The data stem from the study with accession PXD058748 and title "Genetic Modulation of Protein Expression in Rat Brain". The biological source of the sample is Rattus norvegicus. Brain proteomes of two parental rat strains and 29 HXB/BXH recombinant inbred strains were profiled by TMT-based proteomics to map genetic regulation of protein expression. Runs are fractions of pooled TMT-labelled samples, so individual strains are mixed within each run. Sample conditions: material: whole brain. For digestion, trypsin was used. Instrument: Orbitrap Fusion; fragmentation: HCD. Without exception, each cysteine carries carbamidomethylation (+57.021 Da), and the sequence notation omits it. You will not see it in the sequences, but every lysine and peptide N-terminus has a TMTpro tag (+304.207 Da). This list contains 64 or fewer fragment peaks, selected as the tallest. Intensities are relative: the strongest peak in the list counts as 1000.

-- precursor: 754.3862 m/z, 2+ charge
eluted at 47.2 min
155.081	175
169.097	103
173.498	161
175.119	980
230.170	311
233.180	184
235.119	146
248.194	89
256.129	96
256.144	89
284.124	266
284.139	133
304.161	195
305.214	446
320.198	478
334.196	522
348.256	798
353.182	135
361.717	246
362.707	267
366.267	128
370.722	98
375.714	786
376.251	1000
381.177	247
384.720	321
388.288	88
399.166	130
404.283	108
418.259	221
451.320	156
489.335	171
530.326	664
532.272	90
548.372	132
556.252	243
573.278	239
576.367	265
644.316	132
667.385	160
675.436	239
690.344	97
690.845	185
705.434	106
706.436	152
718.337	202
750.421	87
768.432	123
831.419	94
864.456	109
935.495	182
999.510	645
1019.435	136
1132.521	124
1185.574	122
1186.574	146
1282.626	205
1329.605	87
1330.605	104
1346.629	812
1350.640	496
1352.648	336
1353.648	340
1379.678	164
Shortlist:
  ALSCQAPWDR	0.99
Formula: C59[13C]7H103N17[15N]2O19S; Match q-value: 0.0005; Order taken from the database: C4-Q5, P7-D9
Ions assigned:
155.081	175 (n/a)
169.097	103 (n/a)
173.498	161 (n/a)
175.119	980 (y1)
230.170	311 (n/a)
233.180	184 (n/a)
235.119	146 (n/a)
248.194	89 (n/a)
256.129	96 (n/a)
256.144	89 (n/a)
284.124	266 (n/a)
284.139	133 (n/a)
304.161	195 (n/a)
305.214	446 (intact tag)
320.198	478 (n/a)
334.196	522 (n/a)
348.256	798 (a1)
353.182	135 (n/a)
361.717	246 (n/a)
362.707	267 (n/a)
366.267	128 (n/a)
370.722	98 (n/a)
375.714	786 (n/a)
376.251	1000 (b1)
381.177	247 (n/a)
384.720	321 (n/a)
388.288	88 (n/a)
399.166	130 (PWD internal)
404.283	108 (n/a)
418.259	221 (n/a)
451.320	156 (n/a)
489.335	171 (b2)
530.326	664 (n/a)
532.272	90 (n/a)
548.372	132 (a3)
556.252	243 (y4-NH3)
573.278	239 (y4)
576.367	265 (b3)
644.316	132 (y5)
667.385	160 (n/a)
675.436	239 (n/a)
690.344	97 (n/a)
690.845	185 (n/a)
705.434	106 (n/a)
706.436	152 (n/a)
718.337	202 (n/a)
750.421	87 (n/a)
768.432	123 (n/a)
831.419	94 (n/a)
864.456	109 (b5)
935.495	182 (b6)
999.510	645 (n/a)
1019.435	136 (y8)
1132.521	124 (y9)
1185.574	122 (n/a)
1186.574	146 (n/a)
1282.626	205 (n/a)
1329.605	87 (n/a)
1330.605	104 (n/a)
1346.629	812 (n/a)
1350.640	496 (n/a)
1352.648	336 (n/a)
1353.648	340 (n/a)
1379.678	164 (n/a)